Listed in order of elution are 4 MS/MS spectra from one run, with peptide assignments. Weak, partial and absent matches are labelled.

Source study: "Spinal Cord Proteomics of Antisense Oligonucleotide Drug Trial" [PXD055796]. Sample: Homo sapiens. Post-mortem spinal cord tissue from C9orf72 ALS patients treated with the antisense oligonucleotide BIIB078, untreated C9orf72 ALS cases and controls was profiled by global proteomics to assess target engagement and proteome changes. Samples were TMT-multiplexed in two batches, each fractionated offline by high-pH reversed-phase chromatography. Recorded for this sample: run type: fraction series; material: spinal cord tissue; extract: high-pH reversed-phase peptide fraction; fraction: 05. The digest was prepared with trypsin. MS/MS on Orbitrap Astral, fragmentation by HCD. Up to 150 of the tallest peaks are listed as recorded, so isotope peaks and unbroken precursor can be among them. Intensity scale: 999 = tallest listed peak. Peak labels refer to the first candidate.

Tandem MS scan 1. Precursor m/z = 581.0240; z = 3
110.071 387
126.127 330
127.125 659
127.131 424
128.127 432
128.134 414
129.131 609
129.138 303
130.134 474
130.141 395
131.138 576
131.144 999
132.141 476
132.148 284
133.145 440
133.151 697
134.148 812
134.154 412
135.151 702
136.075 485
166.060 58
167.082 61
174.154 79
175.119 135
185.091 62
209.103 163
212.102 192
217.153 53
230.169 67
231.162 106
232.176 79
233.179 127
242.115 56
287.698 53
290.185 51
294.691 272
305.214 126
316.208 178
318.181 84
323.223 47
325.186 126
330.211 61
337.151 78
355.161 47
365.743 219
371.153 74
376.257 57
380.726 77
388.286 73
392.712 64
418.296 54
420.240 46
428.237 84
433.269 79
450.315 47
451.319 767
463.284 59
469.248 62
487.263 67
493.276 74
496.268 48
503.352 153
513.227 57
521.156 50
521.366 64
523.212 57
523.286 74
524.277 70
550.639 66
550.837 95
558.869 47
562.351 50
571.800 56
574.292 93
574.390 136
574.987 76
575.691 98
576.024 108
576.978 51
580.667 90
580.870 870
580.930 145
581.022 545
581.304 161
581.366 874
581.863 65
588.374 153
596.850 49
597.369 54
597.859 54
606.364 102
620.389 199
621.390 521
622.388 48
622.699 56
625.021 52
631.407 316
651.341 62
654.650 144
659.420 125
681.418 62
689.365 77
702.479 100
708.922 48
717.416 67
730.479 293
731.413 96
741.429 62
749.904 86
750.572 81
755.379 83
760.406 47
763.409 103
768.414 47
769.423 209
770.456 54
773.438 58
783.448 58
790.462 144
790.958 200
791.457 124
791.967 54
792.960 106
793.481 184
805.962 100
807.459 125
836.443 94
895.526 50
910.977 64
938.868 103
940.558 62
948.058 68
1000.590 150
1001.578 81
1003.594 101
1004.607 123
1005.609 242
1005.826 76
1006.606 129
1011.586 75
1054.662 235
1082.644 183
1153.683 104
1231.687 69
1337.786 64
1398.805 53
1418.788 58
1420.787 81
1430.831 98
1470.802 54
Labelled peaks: y1 451.319; y2 588.374; y2(2+) 294.691; y3 659.420; y3(2+) 330.211; y6 940.558; y7 1011.586; y11 1337.786; b2 503.352; b3 574.390; b4 631.407; b5 730.479; b9 1082.644; b10 1153.683; a5 702.479; a9 1054.662; precursor(3+) 581.022; imm H 110.071; cleaved tag 305.214; reporter 126.127; reporter 127.125; reporter 127.131; reporter 128.127; reporter 128.134; reporter 129.131; reporter 129.138; reporter 130.134; reporter 130.141; reporter 131.138; reporter 131.144; reporter 132.141; reporter 132.148; reporter 133.145; reporter 133.151; reporter 134.148; reporter 134.154; reporter 135.151
Proposed sequence: [TMTpro]-VVAGVAN[Ammonia-loss]ALAHK[TMTpro] (70%); else something else (30%)

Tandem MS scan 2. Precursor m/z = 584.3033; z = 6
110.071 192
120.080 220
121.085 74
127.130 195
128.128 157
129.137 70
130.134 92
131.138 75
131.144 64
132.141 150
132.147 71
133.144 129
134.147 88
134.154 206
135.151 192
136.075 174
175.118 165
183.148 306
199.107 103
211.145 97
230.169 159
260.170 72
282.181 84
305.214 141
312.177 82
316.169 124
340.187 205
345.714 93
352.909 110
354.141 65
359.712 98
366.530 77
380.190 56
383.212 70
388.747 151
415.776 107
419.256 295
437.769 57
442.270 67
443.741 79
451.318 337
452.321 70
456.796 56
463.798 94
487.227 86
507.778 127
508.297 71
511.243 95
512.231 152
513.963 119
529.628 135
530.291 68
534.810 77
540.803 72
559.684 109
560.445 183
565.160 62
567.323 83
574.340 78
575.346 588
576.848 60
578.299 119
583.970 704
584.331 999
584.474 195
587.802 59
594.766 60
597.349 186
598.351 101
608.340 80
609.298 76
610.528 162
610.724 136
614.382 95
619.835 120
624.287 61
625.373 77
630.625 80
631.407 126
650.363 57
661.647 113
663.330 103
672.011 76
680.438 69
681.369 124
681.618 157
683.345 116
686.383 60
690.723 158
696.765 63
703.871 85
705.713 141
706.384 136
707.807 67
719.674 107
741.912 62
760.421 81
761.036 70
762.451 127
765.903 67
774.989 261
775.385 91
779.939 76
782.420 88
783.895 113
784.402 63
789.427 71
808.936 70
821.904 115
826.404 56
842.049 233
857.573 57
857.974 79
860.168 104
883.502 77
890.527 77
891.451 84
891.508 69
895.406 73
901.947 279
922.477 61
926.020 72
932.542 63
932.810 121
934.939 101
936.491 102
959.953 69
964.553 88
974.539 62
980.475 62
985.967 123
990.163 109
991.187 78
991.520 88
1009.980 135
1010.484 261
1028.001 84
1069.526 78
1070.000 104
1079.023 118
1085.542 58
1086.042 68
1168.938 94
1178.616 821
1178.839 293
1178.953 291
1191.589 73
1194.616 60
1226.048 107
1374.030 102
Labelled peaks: y1 175.118; y2 312.177; y3 383.212; y5 597.349; y11(3+) 366.530; y12 1194.616; y17(2+) 901.947; y19(2+) 1009.980; y22(2+) 1191.589; b1 419.256; b3 575.346; b4 706.384; y20-NH3(2+) 1070.000; imm H 110.071; cleaved tag 305.214; reporter 127.130; reporter 128.128; reporter 129.137; reporter 130.134; reporter 131.138; reporter 131.144; reporter 132.141; reporter 132.147; reporter 133.144; reporter 134.147; reporter 134.154; reporter 135.151; y5 13C 598.351; y19(2+) 13C 1010.484
Proposed sequence: [TMTpro]-NVGMPIAMLLHTDGEHERPGGDATVTIAHR via the M+1 peak (90%)
Modifications: a TMTpro tag on the N-terminus | Formula: C143[13C]7H244N44[15N]2O46S2 | Cleavages seen: 12 of 29 | Source protein: Bifunctional methylenetetrahydrofolate dehydrogenase/cyclohydrolase 2, mitochondrial (MTHFD2L, Q9H903)

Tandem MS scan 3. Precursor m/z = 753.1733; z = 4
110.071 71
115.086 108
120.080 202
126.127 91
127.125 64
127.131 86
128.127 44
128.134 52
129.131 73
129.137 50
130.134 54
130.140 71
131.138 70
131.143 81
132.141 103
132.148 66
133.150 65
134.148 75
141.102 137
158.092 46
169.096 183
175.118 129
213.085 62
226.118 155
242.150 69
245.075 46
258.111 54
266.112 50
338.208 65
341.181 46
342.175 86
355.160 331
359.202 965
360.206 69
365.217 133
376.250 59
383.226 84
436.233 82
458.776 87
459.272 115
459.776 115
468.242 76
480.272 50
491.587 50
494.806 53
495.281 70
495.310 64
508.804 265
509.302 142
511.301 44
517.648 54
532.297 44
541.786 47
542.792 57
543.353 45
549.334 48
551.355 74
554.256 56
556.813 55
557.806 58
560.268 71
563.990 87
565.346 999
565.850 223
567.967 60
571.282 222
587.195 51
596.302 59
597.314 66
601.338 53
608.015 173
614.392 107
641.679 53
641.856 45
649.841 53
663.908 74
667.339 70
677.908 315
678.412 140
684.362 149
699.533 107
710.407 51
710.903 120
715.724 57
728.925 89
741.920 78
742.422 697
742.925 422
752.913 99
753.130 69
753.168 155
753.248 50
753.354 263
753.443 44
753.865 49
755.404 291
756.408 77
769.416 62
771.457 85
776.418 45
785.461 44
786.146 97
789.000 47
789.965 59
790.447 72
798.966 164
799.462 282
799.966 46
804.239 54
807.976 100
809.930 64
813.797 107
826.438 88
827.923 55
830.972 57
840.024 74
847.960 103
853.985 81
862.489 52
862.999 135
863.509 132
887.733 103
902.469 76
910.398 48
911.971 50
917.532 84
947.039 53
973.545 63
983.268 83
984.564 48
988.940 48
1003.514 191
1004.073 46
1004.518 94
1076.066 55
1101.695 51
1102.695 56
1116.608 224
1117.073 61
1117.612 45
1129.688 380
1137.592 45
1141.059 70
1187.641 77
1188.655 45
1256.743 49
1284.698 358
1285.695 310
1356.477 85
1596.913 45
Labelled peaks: y1 175.118; y3 359.202; y5 571.282; y6 684.362; y7 755.404; y8 902.469; y9 1003.514; y10 1116.608; y11 1187.641; y12 1284.698; b3(2+) 338.208; b5 917.532; b5(2+) 459.272; b6(2+) 508.804; b7 1129.688; b7(2+) 565.346; b9(2+) 677.908; b10(2+) 742.422; b11 1596.913; b11(2+) 798.966; b12(2+) 862.999; b14(2+) 947.039; y1-NH3 158.092; y3-NH3 342.175; y5-NH3 554.256; y6-NH3 667.339; b2-NH3 543.353; b4-NH3 771.457; b11-H2O(2+) 789.965; b11-NH3(2+) 790.447; b12-H2O(2+) 853.985; a7 1101.695; int(PA-CO) 141.102; int(PA) 169.096; int(PD) 213.085; int(PQ) 226.118; int(LQ) 242.150; int(PQE) 355.160; int(PALT) 383.226; int(LPQE) 468.242; int(PQELQ) 596.302; imm F 120.080; reporter 126.127; reporter 127.125; reporter 127.131; reporter 128.127; reporter 128.134; reporter 129.131; reporter 129.137; reporter 130.134; reporter 130.140; reporter 131.138; reporter 131.143; reporter 132.141; reporter 132.148; reporter 133.150; reporter 134.148; y3 13C 360.206; b5(2+) 13C 459.776; b6(2+) 13C 509.302; b7(2+) 13C 565.850; b9(2+) 13C 678.412; b10(2+) 13C 742.925; y7 13C 756.408; b11(2+) 13C 799.462; b11(2+) 13C2 799.966; b12(2+) 13C 863.509; y9 13C 1004.518; a7 13C 1102.695; y10 13C 1117.612; y12 13C 1285.695
Proposed sequence: [TMTpro]-RVDIEVLPQELQPALTFALPDPSR via the M+1 peak (99%)
Modifications: a TMTpro tag on the N-terminus | Formula: C130[13C]7H223N33[15N]2O40 | Cleavages seen: 17 of 23 | Source protein: MAP kinase-activating death domain protein (MADD, Q8WXG6)

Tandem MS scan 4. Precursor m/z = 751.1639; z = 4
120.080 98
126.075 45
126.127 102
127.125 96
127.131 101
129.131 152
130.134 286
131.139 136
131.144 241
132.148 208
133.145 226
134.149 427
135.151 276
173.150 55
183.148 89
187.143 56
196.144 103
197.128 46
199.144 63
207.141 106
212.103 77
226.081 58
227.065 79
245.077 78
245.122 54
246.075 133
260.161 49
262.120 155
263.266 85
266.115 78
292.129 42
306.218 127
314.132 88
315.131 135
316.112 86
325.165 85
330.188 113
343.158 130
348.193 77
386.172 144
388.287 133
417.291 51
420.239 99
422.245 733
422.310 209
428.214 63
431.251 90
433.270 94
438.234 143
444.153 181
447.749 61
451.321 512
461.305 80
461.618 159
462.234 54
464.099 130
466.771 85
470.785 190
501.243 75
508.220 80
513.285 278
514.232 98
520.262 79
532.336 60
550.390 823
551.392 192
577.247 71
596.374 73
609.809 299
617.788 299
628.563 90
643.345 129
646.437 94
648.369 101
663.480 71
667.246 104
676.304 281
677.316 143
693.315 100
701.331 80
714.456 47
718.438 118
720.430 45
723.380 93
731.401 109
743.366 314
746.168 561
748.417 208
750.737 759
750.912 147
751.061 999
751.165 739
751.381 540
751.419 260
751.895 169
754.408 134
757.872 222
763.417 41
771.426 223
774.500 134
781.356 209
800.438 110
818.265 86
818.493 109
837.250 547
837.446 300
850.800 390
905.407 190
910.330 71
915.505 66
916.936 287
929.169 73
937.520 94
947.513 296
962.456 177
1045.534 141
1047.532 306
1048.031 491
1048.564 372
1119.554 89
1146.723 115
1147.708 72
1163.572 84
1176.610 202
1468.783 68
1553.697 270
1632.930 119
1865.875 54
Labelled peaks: y1 451.321; y2 550.390; y3 663.480; b1 420.239; b4 748.417; b8 1176.610; y4-NH3 774.500; b6-NH3 915.505; precursor(4+) 750.912; imm F 120.080; reporter 126.127; reporter 127.125; reporter 127.131; reporter 129.131; reporter 130.134; reporter 131.139; reporter 131.144; reporter 132.148; reporter 133.145; reporter 134.149; reporter 135.151; y2 13C 551.392; precursor(4+) 13C 751.165; precursor(4+) 13C2 751.419
Proposed sequence: [TMTpro]-DLNTLAEDLLSSGTFNVDQIVK[TMTpro] via the M+1 peak (90%)
Modifications: a TMTpro tag on the N-terminus and a TMTpro tag on K22 | Formula: C120[13C]14H220N28[15N]4O44 | Cleavages seen: 6 of 21 | Source protein: Spectrin alpha chain, erythrocytic 1 (SPTA1, P02549)